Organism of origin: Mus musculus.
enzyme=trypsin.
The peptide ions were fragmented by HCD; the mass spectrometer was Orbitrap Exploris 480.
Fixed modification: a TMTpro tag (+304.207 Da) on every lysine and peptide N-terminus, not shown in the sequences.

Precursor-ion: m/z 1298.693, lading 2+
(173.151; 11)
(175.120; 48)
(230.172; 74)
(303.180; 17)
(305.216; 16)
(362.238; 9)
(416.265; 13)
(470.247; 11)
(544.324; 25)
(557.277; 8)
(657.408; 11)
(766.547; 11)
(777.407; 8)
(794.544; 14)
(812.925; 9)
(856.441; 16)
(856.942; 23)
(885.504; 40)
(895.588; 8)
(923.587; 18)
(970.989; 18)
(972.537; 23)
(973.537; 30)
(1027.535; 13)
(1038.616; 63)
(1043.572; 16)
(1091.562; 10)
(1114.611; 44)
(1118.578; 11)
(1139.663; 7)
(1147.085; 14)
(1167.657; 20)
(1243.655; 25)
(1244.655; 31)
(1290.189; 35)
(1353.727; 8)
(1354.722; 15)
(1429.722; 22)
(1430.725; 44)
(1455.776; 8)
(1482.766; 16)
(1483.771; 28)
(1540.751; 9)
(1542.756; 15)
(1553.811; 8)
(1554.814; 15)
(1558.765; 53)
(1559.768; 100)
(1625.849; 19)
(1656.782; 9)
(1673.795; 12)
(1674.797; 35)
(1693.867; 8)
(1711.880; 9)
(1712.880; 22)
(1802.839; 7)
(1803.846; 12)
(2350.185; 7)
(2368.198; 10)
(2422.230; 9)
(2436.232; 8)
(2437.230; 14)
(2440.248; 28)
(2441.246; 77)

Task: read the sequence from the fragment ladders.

The precursor ion at m/z 1298.693 carries charge 2+, so its neutral mass is 2595.371 Da.

y ladder, starting at 19.018 for water plus a proton, read from the C-terminus:
y1 175.120: +156.102 = R
y2 303.180: +128.060 = Q
y3 416.265: +113.085 = L/I
y4 544.324: +128.059 = Q
y5 657.408: +113.084 = L/I
y7 885.504: +228.096 = perhaps D + L/I, or E + V, or M + P, or N + N (order unknown)
y8 972.537: +87.033 = S
y9 1043.572: +71.035 = A
y10 1114.611: +71.039 = A
y11 1243.655: +129.044 = E
y? 1429.722: +186.067 = perhaps W, or A + D, or E + G (order unknown)
y? 1558.765: +129.043 = E
y? 1673.795: +115.030 = D
y? 1802.839: +129.044 = E
From the last y ion to the intact peptide (MH+): 793.54 = perhaps G + K(+304.21), after taking off the terminal +304.21 (order unknown)

From a start of one proton (1.007), the b ions read from the N-terminal end:
b1 362.238: +361.231 = G with the terminal +304.21
b2 794.544: +432.306 = K(+304.21)
b3 923.587: +129.043 = E
b4 1038.616: +115.029 = D
b5 1167.657: +129.041 = E
b? 1353.727: +186.070 = perhaps W, or A + D, or E + G (order unknown)
b? 1482.766: +129.039 = E
b? 1553.811: +71.045 = A
b? 1711.880: +158.069 = perhaps A + S, or G + T (order unknown)

What the steps support is GKEDE{186.070}EAAS{228.096}LQLQR; they leave the rest open. Read L as L or I.

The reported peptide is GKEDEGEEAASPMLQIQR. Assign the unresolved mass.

186.070: GE, 186.064 by calculation
228.096: PM, 228.093 by calculation
The whole peptide comes to 2595.346 Da, against 2595.371 measured.

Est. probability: 99%
Fragment assignments: 175.120: y1+, 303.180: y2+, 305.216: whole tag, 362.238: b1+, 416.265: y3+, 470.247: internal-PMLQ, 544.324: y4+, 657.408: y5+, 766.547: a2+, 777.407: b9++, 794.544: b2+, 812.925: b10++, 856.441: b11++, 856.942: b11++ M+1, 885.504: y7+, 895.588: a3+, 923.587: b3+, 972.537: y8+, 1038.616: b4+, 1043.572: y9+, 1114.611: y10+, 1139.663: a5+, 1167.657: b5+, 1243.655: y11+, 1244.655: y11+ M+1, 1353.727: b7+, 1429.722: y13+, 1482.766: b8+, 1483.771: b8+ M+1, 1540.751: y14-H2O+, 1553.811: b9+, 1554.814: b9+ M+1, 1558.765: y14+, 1559.768: y14+ M+1, 1673.795: y15+, 1693.867: b11-H2O+, 1711.880: b11+, 1802.839: y16+, 1803.846: y16+ M+1